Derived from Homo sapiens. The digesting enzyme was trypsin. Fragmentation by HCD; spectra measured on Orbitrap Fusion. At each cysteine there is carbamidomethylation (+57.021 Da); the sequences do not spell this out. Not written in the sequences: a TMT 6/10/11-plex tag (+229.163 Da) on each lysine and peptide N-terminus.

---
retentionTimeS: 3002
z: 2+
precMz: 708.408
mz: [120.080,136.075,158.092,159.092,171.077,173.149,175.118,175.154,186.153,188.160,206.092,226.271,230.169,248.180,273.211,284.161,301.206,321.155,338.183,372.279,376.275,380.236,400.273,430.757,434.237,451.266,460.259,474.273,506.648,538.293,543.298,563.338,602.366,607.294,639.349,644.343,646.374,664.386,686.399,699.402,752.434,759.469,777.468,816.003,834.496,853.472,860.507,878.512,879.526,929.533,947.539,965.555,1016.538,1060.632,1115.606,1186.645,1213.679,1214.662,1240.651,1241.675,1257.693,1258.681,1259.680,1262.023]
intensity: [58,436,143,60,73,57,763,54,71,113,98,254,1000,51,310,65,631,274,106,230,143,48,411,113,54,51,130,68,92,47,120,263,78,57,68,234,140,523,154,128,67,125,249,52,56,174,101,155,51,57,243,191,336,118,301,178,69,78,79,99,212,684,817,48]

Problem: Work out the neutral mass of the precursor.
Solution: A neutral mass of 1414.801 Da follows from (m/z − 1.00728) × 2.

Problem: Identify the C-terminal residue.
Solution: R = arginine.

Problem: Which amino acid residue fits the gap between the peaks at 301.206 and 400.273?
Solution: A residue mass of 99.068, that of valine (V), matches the observed gap of 99.067.

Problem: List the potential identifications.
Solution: AVYTLTSLYR 99%

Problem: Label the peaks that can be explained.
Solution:
136.075  immonium Y
158.092  y1-NH3
175.118  y1
230.169  whole tag
273.211  a1
301.206  b1
321.155  y2-NH3
338.183  y2
372.279  a2
400.273  b2
434.237  y3-NH3
451.266  y3
538.293  y4
563.338  b3
639.349  y5
646.374  b4-H2O
664.386  b4
699.402  prec-H2O++
752.434  y6
759.469  b5-H2O
777.468  b5
853.472  y7
860.507  b6-H2O
878.512  b6
947.539  b7-H2O
965.555  b7
1016.538  y8
1060.632  b8-H2O
1115.606  y9
1241.675  b9

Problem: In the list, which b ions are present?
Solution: b1, b2, b3, b4, b5, b6, b7 and b9.

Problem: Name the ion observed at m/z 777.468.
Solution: At m/z 777.468: b5, corresponding to the first 5 residues (AVYTL), charge 1+.

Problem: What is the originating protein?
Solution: Diablo IAP-binding mitochondrial protein (DIABLO, Q9NR28), residues 106 to 115.

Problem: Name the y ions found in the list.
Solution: y1, y2, y3, y4, y5, y6, y7, y8 and y9.